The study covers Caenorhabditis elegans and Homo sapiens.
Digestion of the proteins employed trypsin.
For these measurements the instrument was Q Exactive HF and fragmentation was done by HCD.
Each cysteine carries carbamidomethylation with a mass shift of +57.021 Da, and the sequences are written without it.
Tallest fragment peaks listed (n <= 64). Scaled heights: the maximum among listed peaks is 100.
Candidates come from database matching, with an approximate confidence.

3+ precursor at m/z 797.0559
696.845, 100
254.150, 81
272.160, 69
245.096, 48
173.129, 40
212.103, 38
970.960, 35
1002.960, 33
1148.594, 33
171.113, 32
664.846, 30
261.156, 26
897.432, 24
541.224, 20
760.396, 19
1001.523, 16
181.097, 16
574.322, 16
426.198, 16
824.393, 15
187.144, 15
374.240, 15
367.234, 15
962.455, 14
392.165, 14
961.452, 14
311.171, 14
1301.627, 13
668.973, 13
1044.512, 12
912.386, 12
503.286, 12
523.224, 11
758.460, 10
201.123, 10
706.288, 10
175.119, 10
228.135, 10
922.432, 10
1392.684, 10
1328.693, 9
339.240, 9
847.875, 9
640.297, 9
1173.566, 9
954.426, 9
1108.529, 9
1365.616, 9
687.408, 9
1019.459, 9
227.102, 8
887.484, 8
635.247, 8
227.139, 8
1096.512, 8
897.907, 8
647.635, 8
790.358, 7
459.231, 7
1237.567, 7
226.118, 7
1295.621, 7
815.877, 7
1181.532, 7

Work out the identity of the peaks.
b2 (171.113) | y1 (175.119) | b3-18 (254.150) | b3 (272.160) | int PNV (311.171) | b4-18 (367.234) | y3-17 (392.165) | int PNVD (426.198) | y4-64 (459.231) | y4 (523.224) | int PNVDD (541.224) | int PNVDDV (640.297) | y7-64 (760.396) | y13(2+) (790.358) | y14-64(2+) (815.877) | y7 (824.393) | y14(2+) (847.875) | y16-64(2+) (922.432) | y16(2+) (954.426) | y8 (961.452) | y8+i (962.455) | y17-64(2+) (970.960) | y17(2+) (1002.960) | y9 (1108.529) | y10-64 (1173.566) | y10 (1237.567) | y11-64 (1301.627) | y11 (1365.616)

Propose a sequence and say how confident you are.
GITLPNVDDVQEFHSTINSM[Oxidation]R
Match probability: 0.99
Next best: n/a

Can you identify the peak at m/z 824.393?
mz=824.393; ion=y7; description=the last 7 residues (STINSMR), charge 1+